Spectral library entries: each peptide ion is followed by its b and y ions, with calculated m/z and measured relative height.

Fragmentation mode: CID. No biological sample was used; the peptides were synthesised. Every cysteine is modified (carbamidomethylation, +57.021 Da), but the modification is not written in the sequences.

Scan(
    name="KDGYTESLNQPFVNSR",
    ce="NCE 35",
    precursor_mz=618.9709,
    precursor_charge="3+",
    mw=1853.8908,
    msms=[
    (175.119, 1, "y1"),
    (238.135, 1, "y4^2"),
    (244.129, 1, "b2"),
    (262.151, 2, "y2"),
    (283.134, 1, "b5^2"),
    (301.151, 1, "b3"),
    (311.669, 1, "y5^2"),
    (347.656, 1, "b6^2"),
    (360.195, 37, "y6^2"),
    (376.194, 10, "y3"),
    (424.225, 3, "y7^2"),
    (447.714, 1, "b8^2"),
    (464.214, 12, "b4"),
    (475.262, 12, "y4"),
    (481.246, 8, "y8^2"),
    (504.735, 10, "b9^2"),
    (565.262, 3, "b5"),
    (568.765, 44, "b10^2"),
    (581.304, 5, "y10^2"),
    (622.331, 2, "y5"),
    (645.826, 1, "y11^2"),
    (690.825, 3, "b12^2"),
    (694.304, 5, "b6"),
    (696.349, 2, "y12^2"),
    (719.383, 100, "y6"),
    (740.359, 7, "b13^2"),
    (777.881, 1, "y13^2"),
    (781.336, 5, "b7"),
    (806.392, 1, "y14^2"),
    (840.897, 1, "b15^2"),
    (847.442, 7, "y7"),
    (863.905, 1, "y15^2"),
    (894.420, 15, "b8"),
    (961.485, 3, "y8"),
    (1008.463, 8, "b9"),
    (1074.569, 1, "y9"),
    (1136.522, 14, "b10"),
    (1161.601, 1, "y10")
]
)

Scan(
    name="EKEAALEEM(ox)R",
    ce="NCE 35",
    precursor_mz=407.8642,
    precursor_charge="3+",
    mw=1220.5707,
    msms=[
    (161.581, 1, "y2^2"),
    (175.119, 7, "y1"),
    (194.097, 1, "b3^2"),
    (226.102, 8, "y3^2"),
    (258.145, 1, "b2"),
    (265.134, 1, "b5^2"),
    (290.623, 46, "y4^2"),
    (321.676, 29, "b6^2"),
    (322.154, 29, "y2"),
    (347.165, 45, "y5^2"),
    (382.684, 5, "y6^2"),
    (386.198, 18, "b7^2"),
    (387.187, 3, "b3"),
    (418.203, 1, "y7^2"),
    (450.719, 2, "b8^2"),
    (451.197, 92, "y3"),
    (458.225, 1, "b4"),
    (482.724, 3, "y8^2"),
    (524.237, 2, "b9^2"),
    (529.262, 8, "b5"),
    (546.771, 1, "y9^2"),
    (580.240, 100, "y4"),
    (642.346, 5, "b6"),
    (693.324, 7, "y5"),
    (764.361, 1, "y6"),
    (771.388, 1, "b7"),
    (900.431, 1, "b8")
]
)

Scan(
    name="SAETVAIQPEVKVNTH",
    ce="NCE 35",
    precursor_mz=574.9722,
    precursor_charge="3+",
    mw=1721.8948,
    msms=[
    (159.076, 1, "b2"),
    (186.087, 1, "y3^2"),
    (257.124, 1, "y2"),
    (288.119, 2, "b3"),
    (299.669, 1, "y5^2"),
    (349.203, 1, "y6^2"),
    (371.167, 2, "y3"),
    (389.167, 4, "b4"),
    (462.251, 17, "y8^2"),
    (470.236, 17, "y4"),
    (488.235, 12, "b5"),
    (526.280, 17, "y9^2"),
    (559.272, 7, "b6"),
    (582.822, 5, "y10^2"),
    (598.331, 1, "y5"),
    (618.341, 100, "y11^2"),
    (627.340, 1, "b12^2"),
    (667.875, 22, "y12^2"),
    (672.356, 3, "b7"),
    (697.399, 1, "y6"),
    (718.399, 23, "y13^2"),
    (782.920, 19, "y14^2"),
    (800.415, 1, "b8"),
    (818.439, 1, "y15^2"),
    (826.442, 1, "y7"),
    (923.495, 5, "y8"),
    (1026.510, 1, "b10"),
    (1051.553, 1, "y9"),
    (1125.579, 1, "b11"),
    (1164.637, 1, "y10")
]
)

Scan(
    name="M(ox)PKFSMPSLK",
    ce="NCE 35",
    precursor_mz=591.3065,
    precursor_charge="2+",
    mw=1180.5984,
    msms=[
    (245.095, 7, "b2"),
    (260.197, 7, "y2"),
    (288.165, 4, "y5^2"),
    (304.149, 3, "b5^2"),
    (347.229, 7, "y3"),
    (373.190, 7, "b3"),
    (405.215, 8, "y7^2"),
    (418.196, 3, "b7^2"),
    (444.282, 23, "y4"),
    (461.712, 10, "b8^2"),
    (469.262, 100, "y8^2"),
    (517.789, 24, "y9^2"),
    (520.259, 16, "b4"),
    (575.322, 18, "y5"),
    (607.291, 4, "b5"),
    (662.354, 32, "y6"),
    (738.331, 16, "b6"),
    (809.423, 54, "y7"),
    (835.384, 4, "b7"),
    (922.416, 11, "b8"),
    (937.518, 30, "y8"),
    (1034.570, 12, "y9"),
    (1035.500, 24, "b9")
]
)

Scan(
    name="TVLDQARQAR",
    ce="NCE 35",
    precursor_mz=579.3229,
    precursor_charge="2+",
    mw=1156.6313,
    msms=[
    (175.119, 4, "y1"),
    (201.123, 6, "b2"),
    (246.156, 3, "y2"),
    (301.180, 1, "y5^2"),
    (314.207, 2, "b3"),
    (365.209, 100, "y6^2"),
    (374.215, 6, "y3"),
    (422.723, 6, "y7^2"),
    (429.234, 1, "b4"),
    (479.265, 7, "y8^2"),
    (492.267, 1, "b9^2"),
    (528.799, 2, "y9^2"),
    (530.316, 2, "y4"),
    (557.293, 60, "b5"),
    (601.353, 1, "y5"),
    (628.330, 1, "b6"),
    (729.411, 2, "y6"),
    (784.431, 7, "b7"),
    (844.438, 1, "y7"),
    (912.490, 3, "b8"),
    (957.522, 1, "y8"),
    (983.527, 12, "b9")
]
)

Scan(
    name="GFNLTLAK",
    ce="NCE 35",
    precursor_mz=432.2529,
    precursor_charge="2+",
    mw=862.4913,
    msms=[
    (147.113, 6, "y1"),
    (205.097, 29, "b2"),
    (218.150, 12, "y2"),
    (273.186, 1, "y5^2"),
    (319.140, 14, "b3"),
    (330.208, 5, "y6^2"),
    (331.234, 8, "y3"),
    (533.272, 4, "b5"),
    (545.366, 23, "y5"),
    (646.356, 4, "b6"),
    (659.409, 100, "y6"),
    (717.393, 8, "b7"),
    (806.477, 1, "y7")
]
)

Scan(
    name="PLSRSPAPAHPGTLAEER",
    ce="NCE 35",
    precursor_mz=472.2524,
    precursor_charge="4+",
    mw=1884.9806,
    msms=[
    (175.119, 3, "y1"),
    (211.144, 4, "b2"),
    (227.642, 1, "b4^2"),
    (271.158, 2, "b5^2"),
    (298.176, 1, "b3"),
    (304.162, 23, "y2"),
    (309.166, 1, "y5^2"),
    (319.685, 2, "b6^2"),
    (337.174, 1, "y9^3"),
    (338.854, 5, "b10^3"),
    (355.203, 14, "b7^2"),
    (360.853, 1, "y10^3"),
    (371.205, 2, "b11^3"),
    (390.212, 12, "b12^3"),
    (393.204, 2, "y11^3"),
    (403.730, 2, "b8^2"),
    (423.895, 6, "b13^3"),
    (433.204, 5, "y3"),
    (436.727, 100, "y8^2"),
    (439.248, 7, "b9^2"),
    (449.233, 1, "y13^3"),
    (454.277, 4, "b4"),
    (461.589, 6, "b14^3"),
    (478.244, 1, "y14^3"),
    (485.269, 6, "b15^3"),
    (504.241, 13, "y4"),
    (505.257, 6, "y9^2"),
    (507.778, 55, "b10^2"),
    (528.283, 16, "b16^3"),
    (530.278, 1, "y15^3"),
    (540.775, 1, "y10^2"),
    (541.309, 2, "b5"),
    (559.289, 59, "y16^3"),
    (571.297, 3, "b17^3"),
    (584.815, 2, "b12^2"),
    (589.302, 16, "y11^2"),
    (617.325, 7, "y5"),
    (624.820, 2, "y12^2"),
    (635.339, 3, "b13^2"),
    (638.362, 1, "b6"),
    (673.347, 2, "y13^2"),
    (691.881, 4, "b14^2"),
    (709.399, 6, "b7"),
    (716.863, 1, "y14^2"),
    (718.373, 10, "y6"),
    (727.399, 7, "b15^2"),
    (775.394, 6, "y7"),
    (791.920, 2, "b16^2"),
    (794.913, 1, "y15^2"),
    (806.452, 1, "b8"),
    (838.429, 1, "y16^2"),
    (856.442, 1, "b17^2"),
    (872.447, 8, "y8"),
    (877.489, 11, "b9"),
    (1014.548, 1, "b10"),
    (1080.543, 1, "y10")
]
)

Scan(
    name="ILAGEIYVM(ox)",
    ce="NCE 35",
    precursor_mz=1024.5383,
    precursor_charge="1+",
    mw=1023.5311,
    msms=[
    (298.213, 1, "b3"),
    (355.234, 1, "b4"),
    (428.185, 13, "y3"),
    (484.277, 18, "b5"),
    (541.269, 12, "y4"),
    (597.361, 29, "b6"),
    (670.312, 1, "y5"),
    (727.333, 7, "y6"),
    (760.424, 53, "b7"),
    (798.370, 17, "y7"),
    (859.492, 100, "b8"),
    (911.454, 2, "y8")
]
)

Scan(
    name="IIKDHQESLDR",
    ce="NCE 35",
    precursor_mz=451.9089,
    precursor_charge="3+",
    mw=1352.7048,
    msms=[
    (175.119, 3, "y1"),
    (227.175, 6, "b2"),
    (245.635, 1, "y4^2"),
    (290.146, 2, "y2"),
    (304.182, 1, "b5^2"),
    (310.156, 1, "y5^2"),
    (355.270, 1, "b3"),
    (368.211, 4, "b6^2"),
    (374.185, 4, "y6^2"),
    (403.230, 1, "y3"),
    (432.732, 5, "b7^2"),
    (442.715, 4, "y7^2"),
    (470.297, 1, "b4"),
    (476.248, 1, "b8^2"),
    (490.262, 7, "y4"),
    (500.228, 9, "y8^2"),
    (532.790, 1, "b9^2"),
    (564.276, 100, "y9^2"),
    (590.304, 7, "b10^2"),
    (607.356, 7, "b5"),
    (619.305, 6, "y5"),
    (620.818, 30, "y10^2"),
    (735.415, 1, "b6"),
    (747.363, 2, "y6"),
    (864.457, 1, "b7"),
    (884.422, 1, "y7"),
    (951.489, 1, "b8"),
    (999.449, 1, "y8")
]
)

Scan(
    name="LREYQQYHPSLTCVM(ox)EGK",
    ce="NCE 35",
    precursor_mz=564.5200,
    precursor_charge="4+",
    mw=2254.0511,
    msms=[
    (167.092, 1, "y3^2"),
    (200.121, 2, "b3^2"),
    (204.134, 9, "y2"),
    (240.610, 2, "y4^2"),
    (270.192, 3, "b2"),
    (290.144, 7, "y5^2"),
    (333.177, 8, "y3"),
    (345.682, 8, "b5^2"),
    (370.159, 27, "y6^2"),
    (373.517, 2, "b8^3"),
    (399.235, 8, "b3"),
    (409.711, 8, "b6^2"),
    (420.683, 19, "y7^2"),
    (425.534, 4, "y11^3"),
    (434.879, 6, "b10^3"),
    (472.574, 10, "b11^3"),
    (477.225, 9, "y8^2"),
    (479.888, 67, "y12^3"),
    (480.212, 67, "y4"),
    (491.243, 23, "b7^2"),
    (506.256, 40, "b12^3"),
    (520.741, 13, "y9^2"),
    (522.574, 12, "y13^3"),
    (559.600, 5, "b13^3"),
    (562.298, 1, "b4"),
    (579.281, 67, "y5"),
    (608.299, 7, "b9^2"),
    (637.797, 6, "y11^2"),
    (641.634, 32, "b15^3"),
    (662.629, 9, "y16^3"),
    (690.357, 13, "b5"),
    (708.357, 100, "b11^2"),
    (714.663, 13, "y17^3"),
    (719.329, 8, "y12^2"),
    (739.311, 51, "y6"),
    (758.881, 45, "b12^2"),
    (783.358, 14, "y13^2"),
    (818.416, 6, "b6"),
    (838.896, 67, "b13^2"),
    (840.359, 8, "y7"),
    (847.387, 2, "y14^2"),
    (888.430, 7, "b14^2"),
    (953.443, 4, "y8"),
    (981.479, 5, "b7"),
    (1026.469, 1, "b16^2"),
    (1040.475, 1, "y9"),
    (1071.491, 1, "y17^2"),
    (1137.528, 1, "y10")
]
)

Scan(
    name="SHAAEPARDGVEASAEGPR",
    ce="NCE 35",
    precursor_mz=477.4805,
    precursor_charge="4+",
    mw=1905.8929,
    msms=[
    (136.589, 1, "y2^2"),
    (175.119, 2, "y1"),
    (184.090, 2, "b4^2"),
    (225.098, 6, "b2"),
    (248.611, 2, "b5^2"),
    (265.140, 9, "y5^2"),
    (272.172, 6, "y2"),
    (274.140, 1, "b8^3"),
    (296.135, 1, "b3"),
    (297.138, 1, "b6^2"),
    (308.656, 12, "y6^2"),
    (312.483, 1, "b9^3"),
    (329.193, 72, "y3"),
    (331.490, 2, "b10^3"),
    (332.656, 2, "b7^2"),
    (344.175, 10, "y7^2"),
    (364.512, 2, "b11^3"),
    (367.172, 1, "b4"),
    (407.527, 8, "b12^3"),
    (408.696, 1, "y8^2"),
    (410.707, 2, "b8^2"),
    (431.206, 34, "b13^3"),
    (438.885, 3, "y13^3"),
    (458.230, 80, "y9^2"),
    (458.236, 80, "y4"),
    (460.216, 47, "b14^3"),
    (471.236, 22, "y14^3"),
    (483.895, 14, "b15^3"),
    (496.731, 8, "b10^2"),
    (526.910, 100, "b16^3"),
    (529.273, 21, "y5"),
    (537.929, 1, "y16^3"),
    (544.254, 1, "y11^2"),
    (546.265, 42, "b11^2"),
    (561.608, 2, "y17^3"),
    (578.268, 1, "b18^3"),
    (593.268, 7, "b6"),
    (607.294, 1, "y18^3"),
    (610.786, 59, "b12^2"),
    (616.305, 15, "y6"),
    (646.305, 56, "b13^2"),
    (657.823, 2, "y13^2"),
    (664.305, 1, "b7"),
    (687.342, 4, "y7"),
    (689.821, 42, "b14^2"),
    (706.350, 1, "y14^2"),
    (725.339, 19, "b15^2"),
    (789.861, 1, "b16^2"),
    (806.390, 1, "y16^2"),
    (816.385, 1, "y8"),
    (818.372, 1, "b17^2"),
    (841.908, 1, "y17^2"),
    (866.898, 1, "b18^2"),
    (1091.523, 1, "b11"),
    (1220.565, 1, "b12")
]
)

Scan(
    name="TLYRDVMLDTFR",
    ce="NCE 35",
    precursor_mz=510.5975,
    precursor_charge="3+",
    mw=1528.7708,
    msms=[
    (161.597, 1, "y2^2"),
    (175.119, 4, "y1"),
    (212.121, 1, "y3^2"),
    (215.139, 13, "b2"),
    (269.635, 3, "y4^2"),
    (322.187, 4, "y2"),
    (325.169, 2, "b5^2"),
    (326.177, 11, "y5^2"),
    (374.703, 10, "b6^2"),
    (378.202, 2, "b3"),
    (391.697, 9, "y6^2"),
    (423.235, 28, "y3"),
    (440.223, 27, "b7^2"),
    (441.231, 5, "y7^2"),
    (496.765, 23, "b8^2"),
    (498.745, 18, "y8^2"),
    (534.303, 4, "b4"),
    (538.262, 43, "y4"),
    (554.279, 7, "b9^2"),
    (576.795, 4, "y9^2"),
    (649.330, 15, "b5"),
    (651.346, 34, "y5"),
    (658.327, 100, "y10^2"),
    (678.337, 6, "b11^2"),
    (714.869, 5, "y11^2"),
    (748.399, 15, "b6"),
    (782.387, 8, "y6"),
    (879.439, 17, "b7"),
    (881.455, 2, "y7"),
    (992.523, 1, "b8"),
    (996.482, 1, "y8"),
    (1107.550, 1, "b9")
]
)